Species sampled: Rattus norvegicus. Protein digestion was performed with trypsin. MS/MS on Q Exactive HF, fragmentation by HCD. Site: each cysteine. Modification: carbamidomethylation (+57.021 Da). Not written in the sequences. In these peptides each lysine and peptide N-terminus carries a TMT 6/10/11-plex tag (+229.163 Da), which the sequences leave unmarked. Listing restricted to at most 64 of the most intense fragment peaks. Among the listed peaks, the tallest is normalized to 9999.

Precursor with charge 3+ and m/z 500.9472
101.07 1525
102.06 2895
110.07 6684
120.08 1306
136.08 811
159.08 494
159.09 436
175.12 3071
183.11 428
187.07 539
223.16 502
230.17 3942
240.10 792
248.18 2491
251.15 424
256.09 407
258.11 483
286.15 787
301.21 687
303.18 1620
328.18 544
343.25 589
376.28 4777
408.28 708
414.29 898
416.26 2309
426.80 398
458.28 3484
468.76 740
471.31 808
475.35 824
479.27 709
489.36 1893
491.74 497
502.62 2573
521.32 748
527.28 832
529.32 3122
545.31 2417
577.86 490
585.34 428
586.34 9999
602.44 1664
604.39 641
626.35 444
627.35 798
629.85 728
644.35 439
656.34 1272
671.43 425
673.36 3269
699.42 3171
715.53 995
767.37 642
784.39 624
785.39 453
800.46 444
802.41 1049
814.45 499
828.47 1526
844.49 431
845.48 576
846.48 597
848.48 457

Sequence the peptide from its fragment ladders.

Precursor (3+) at m/z 500.9472: neutral mass 1499.820 Da.

Take water plus a proton (19.018) as the start and read the y series from the C-terminus:
y1 175.12: +156.10 = R
y2 303.18: +128.06 = Q
y3 416.26: +113.08 = L/I
y4 545.31: +129.05 = E
y5 673.36: +128.05 = Q
y6 802.41: +129.05 = E
Going from the last y ion to the whole peptide (MH+): 698.42 = a stretch of undetermined residues

We read the b series from the N-terminus, starting from a proton (1.007):
b1 301.21: +300.20 = A with the terminal +229.16
b2 414.29: +113.08 = L/I
b3 471.31: +57.02 = G
b4 586.34: +115.03 = D
b5 699.42: +113.08 = L/I
b6 828.47: +129.05 = E

Answer: the peptide is ALGDLEQEIQR, with calculated mass 1499.815 Da. These steps cannot tell L from I.

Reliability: 99%
Fragment ions: {"immonium Q": 101.07, "immonium E": 102.06, "y1": 175.12, "cleaved tag": 230.17, "y2-17": 286.15, "b1": 301.21, "y2": 303.18, "y5-18(2+)": 328.18, "b2": 414.29, "y3": 416.26, "b3": 471.31, "y4": 545.31, "b4": 586.34, "y5-17": 656.34, "a5": 671.43, "y5": 673.36, "b5": 699.42, "y6-18": 784.39, "y6-17": 785.39, "y6": 802.41, "b6": 828.47}